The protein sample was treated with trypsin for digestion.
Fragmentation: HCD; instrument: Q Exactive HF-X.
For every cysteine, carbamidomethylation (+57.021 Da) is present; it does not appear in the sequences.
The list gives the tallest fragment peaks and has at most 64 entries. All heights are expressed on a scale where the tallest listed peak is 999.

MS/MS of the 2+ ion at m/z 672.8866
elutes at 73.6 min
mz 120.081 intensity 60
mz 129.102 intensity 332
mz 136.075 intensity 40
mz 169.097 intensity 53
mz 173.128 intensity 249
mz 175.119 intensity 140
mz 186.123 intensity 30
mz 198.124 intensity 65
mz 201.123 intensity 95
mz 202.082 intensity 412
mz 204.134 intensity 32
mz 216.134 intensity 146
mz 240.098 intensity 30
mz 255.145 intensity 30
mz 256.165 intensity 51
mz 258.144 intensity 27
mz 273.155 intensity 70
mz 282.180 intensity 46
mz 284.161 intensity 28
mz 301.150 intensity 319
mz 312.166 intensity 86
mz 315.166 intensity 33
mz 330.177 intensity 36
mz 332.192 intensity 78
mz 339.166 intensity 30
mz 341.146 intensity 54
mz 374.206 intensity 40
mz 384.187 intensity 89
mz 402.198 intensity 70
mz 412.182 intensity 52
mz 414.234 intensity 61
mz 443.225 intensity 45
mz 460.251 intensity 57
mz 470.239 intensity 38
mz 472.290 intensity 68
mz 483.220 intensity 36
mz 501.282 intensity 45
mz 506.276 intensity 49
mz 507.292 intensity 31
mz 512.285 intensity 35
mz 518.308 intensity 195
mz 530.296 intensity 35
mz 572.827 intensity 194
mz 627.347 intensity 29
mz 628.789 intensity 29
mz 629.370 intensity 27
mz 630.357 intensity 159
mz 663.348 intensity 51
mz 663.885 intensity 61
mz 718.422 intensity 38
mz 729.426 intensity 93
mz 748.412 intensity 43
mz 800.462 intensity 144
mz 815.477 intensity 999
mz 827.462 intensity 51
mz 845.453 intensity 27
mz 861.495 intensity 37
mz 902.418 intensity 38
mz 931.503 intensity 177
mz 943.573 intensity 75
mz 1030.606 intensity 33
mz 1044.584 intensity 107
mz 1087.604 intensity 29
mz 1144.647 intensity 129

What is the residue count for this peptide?
Length: 13 residues.

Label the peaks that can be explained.
y1 +R 175.119, y4 +PFV 518.308, y6 +TV 718.422, y7 +P 815.477, y8 +K 943.573, y8²⁺ 472.290, y9 +S 1030.606, y11 +GG 1144.647, y11²⁺ 572.827, y12²⁺ +L 629.370, b2 +SL 201.123, b3 +G 258.144, b4 +G 315.166, b5 +S 402.198, b6 +K 530.296, b7 +P 627.347, b9 +TV 827.462, b9²⁺ 414.234, y4-NH3 501.282, y9-NH3²⁺ 507.292, b5-H2O 384.187, b6-H2O 512.285, a2 173.128, a5 374.206, p-H2O²⁺ 663.885, int(SK-H2O) 198.124, int(GGS) 202.082, int(SK) 216.134, int(GSK-H2O) 255.145, int(GSK) 273.155, int(GGSK) 330.177, imm(F) 120.081

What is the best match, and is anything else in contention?
SLGGSKPTVPFVR
Estimated probability: 0.99

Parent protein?
Eukaryotic peptide chain release factor GTP-binding subunit (A0A0F7SH46), residues 155 to 167.

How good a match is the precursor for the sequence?
The m/z should be 672.8853 in theory, so the error is +1.9 ppm.

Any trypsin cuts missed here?
Count: 0.

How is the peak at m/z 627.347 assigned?
At m/z 627.347: b7, corresponding to the first 7 residues (SLGGSKP), charge 1+.